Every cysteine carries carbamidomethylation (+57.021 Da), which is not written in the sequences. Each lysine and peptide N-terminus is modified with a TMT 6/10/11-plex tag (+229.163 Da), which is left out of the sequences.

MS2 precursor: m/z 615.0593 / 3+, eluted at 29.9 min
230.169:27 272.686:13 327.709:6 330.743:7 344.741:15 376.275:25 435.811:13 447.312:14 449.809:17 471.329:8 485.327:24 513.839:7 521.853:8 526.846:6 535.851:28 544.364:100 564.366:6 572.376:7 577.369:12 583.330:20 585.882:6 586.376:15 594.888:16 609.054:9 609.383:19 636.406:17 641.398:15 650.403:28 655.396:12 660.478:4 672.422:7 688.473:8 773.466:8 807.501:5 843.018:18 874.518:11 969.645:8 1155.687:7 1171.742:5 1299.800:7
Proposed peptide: TKPLATTQPAK
Conf.: firm
Mods: only the fixed ones
Chemical formula: C75[13C]12H150N17[15N]3O22
Monoisotopic mass: 1842.1547 Da
Mass error: +0.7 ppm
Share of listed intensity explained: 76%
Backbone bonds with an ion: 8 of 10
Protein: Microtubule-associated protein (MAP4, A0ABI8AQJ9)
Position in protein: 1808-1818
Species: Felis catus
Measured neutral mass: 1842.156 Da
Residues whose order the peaks leave open: T1-K2, P3-L4
Marked peaks:
544.364,y3
650.403,b8^2
535.851,b6^2
230.169,intact tag
376.275,y1
485.327,b5^2
609.383,precursor-NH3^3
449.809,b4^2
586.376,b7^2
344.741,b2^2
641.398,b8-H2O^2
447.312,y2
272.686,y3^2
655.396,y4-NH3
577.369,b7-H2O^2
874.518,y6
609.054,precursor-H2O^3
688.473,b2
969.645,b5
773.466,y5
672.422,y4
1299.800,b8
1155.687,y9
526.846,b6-H2O^2
1171.742,b7
660.478,a2

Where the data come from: The origin of the sample is Felis catus. Recorded for this sample: material: kidney cortex. Proteolytic enzyme: trypsin. These spectra were measured on Orbitrap Fusion Lumos.